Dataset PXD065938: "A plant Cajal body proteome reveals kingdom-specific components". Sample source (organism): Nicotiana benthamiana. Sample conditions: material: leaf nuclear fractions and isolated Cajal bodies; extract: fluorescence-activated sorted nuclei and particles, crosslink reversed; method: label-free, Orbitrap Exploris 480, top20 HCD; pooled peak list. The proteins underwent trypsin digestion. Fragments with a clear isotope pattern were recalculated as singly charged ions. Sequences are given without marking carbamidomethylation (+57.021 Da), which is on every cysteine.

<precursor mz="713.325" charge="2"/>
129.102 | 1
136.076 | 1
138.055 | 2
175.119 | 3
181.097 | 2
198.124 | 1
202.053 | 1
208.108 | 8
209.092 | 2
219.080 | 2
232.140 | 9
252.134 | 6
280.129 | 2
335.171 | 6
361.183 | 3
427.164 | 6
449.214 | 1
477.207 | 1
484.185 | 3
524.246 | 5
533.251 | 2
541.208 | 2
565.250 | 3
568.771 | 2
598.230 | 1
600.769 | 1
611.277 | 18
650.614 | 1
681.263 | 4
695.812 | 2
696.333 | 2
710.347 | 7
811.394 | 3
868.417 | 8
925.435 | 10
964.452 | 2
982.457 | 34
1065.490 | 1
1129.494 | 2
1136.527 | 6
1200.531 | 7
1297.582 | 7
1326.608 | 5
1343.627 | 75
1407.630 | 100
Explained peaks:
175.119 → y1
232.140 → y2
361.183 → y3
524.246 → y4
611.277 → y5
710.347 → y6
811.394 → y7
868.417 → y8
925.435 → y9
982.457 → y10
1129.494 → y11
565.250 → y11²⁺
1200.531 → y12
600.769 → y12²⁺
1297.582 → y13
964.452 → y10-H2O
1065.490 → y11-CH4SO
533.251 → y11-CH4SO²⁺
1136.527 → y12-CH4SO
568.771 → y12-CH4SO²⁺
208.108 → b2-H2O
209.092 → b2-NH3
280.129 → b3-NH3
427.164 → b4-NH3
484.185 → b5-NH3
541.208 → b6-NH3
598.230 → b7-NH3
198.124 → a2
136.076 → imm(Y)
Call: QPAM(ox)GGGTVSYEGR
Confidence in the match: 0.99
Mods: oxidation on M4; Bond coverage: 13 of 13; Residues the ladder does not order: none